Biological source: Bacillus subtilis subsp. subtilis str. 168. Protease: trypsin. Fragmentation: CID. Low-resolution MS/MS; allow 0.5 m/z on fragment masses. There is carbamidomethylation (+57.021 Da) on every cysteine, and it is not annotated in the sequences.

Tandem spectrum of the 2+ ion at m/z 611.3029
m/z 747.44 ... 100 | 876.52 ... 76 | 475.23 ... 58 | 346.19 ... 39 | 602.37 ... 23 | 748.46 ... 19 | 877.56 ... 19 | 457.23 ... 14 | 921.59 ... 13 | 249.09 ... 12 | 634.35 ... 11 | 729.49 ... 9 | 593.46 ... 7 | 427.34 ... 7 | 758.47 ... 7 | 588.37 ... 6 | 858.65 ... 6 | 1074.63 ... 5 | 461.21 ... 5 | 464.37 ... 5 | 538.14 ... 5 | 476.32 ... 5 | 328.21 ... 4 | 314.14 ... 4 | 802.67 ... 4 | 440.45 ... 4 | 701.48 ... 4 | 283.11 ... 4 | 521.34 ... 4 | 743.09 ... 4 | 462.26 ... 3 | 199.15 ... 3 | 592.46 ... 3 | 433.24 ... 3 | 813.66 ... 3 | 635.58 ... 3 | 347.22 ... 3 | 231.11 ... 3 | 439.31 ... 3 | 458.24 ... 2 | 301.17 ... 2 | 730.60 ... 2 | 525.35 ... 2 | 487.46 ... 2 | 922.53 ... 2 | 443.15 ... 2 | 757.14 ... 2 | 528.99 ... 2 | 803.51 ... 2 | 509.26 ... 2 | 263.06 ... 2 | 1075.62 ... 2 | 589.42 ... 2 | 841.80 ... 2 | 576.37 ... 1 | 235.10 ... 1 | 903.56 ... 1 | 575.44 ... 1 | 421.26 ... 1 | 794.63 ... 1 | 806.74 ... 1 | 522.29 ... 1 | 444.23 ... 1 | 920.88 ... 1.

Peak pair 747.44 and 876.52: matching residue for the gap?
Gap: 129.08 | Match: glutamate (E) | Residue mass: 129.04

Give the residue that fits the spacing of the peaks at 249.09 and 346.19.
The residue mass of proline (P) is 97.05, which matches the gap of 97.10.

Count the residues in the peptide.
11 residues long.

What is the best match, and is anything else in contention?
1. DGKYGLIEPTE	99%

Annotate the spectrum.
[(747.44, "b7"), (876.52, "b8"), (475.23, "y4"), (346.19, "y3"), (602.37, "parent-H2O²⁺"), (748.46, "b7 isotope"), (877.56, "b8 isotope"), (457.23, "y4-H2O"), (921.59, "y8"), (249.09, "y2"), (634.35, "b6"), (729.49, "b7-H2O"), (758.47, "y7"), (588.37, "y5"), (1074.63, "b10"), (464.37, "b4"), (476.32, "y4 isotope"), (328.21, "y3-H2O"), (701.48, "y6"), (283.11, "b3-H2O"), (521.34, "b5"), (231.11, "y2-H2O"), (301.17, "b3"), (730.60, "b7-H2O isotope"), (525.35, "y9²⁺"), (922.53, "y8 isotope"), (1075.62, "b10 isotope"), (589.42, "y5 isotope"), (522.29, "b5 isotope")]

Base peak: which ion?
The ion at m/z 747.44 is b7, corresponding to the first 7 residues (DGKYGLI), charge 1+.

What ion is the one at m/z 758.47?
m/z 758.47 = y7; the last 7 residues (GLIEPTE), charge 1+.

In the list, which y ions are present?
y2, y3, y4, y5, y6, y7, y8 and y9.